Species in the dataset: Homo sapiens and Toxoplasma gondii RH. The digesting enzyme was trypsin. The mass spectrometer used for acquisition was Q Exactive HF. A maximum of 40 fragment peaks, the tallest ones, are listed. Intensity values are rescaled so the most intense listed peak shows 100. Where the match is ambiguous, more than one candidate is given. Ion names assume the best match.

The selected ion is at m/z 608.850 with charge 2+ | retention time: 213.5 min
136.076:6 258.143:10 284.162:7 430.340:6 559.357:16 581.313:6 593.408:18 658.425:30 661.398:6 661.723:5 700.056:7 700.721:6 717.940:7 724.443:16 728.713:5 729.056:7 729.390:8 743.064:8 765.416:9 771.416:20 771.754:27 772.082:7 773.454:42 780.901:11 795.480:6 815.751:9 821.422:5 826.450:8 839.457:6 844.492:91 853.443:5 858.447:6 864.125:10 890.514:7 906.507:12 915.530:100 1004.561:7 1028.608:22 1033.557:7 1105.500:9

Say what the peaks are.
559.36 is y5, 658.43 is y6 +V, 773.45 is y7 +D, 844.49 is y8 +A, 915.53 is y9 +A, 1028.61 is y10 +L, 284.16 is b3-H2O

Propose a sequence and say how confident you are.
TSLAADVSAILR
How sure: 99%
Next best: n/a

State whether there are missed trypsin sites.
None.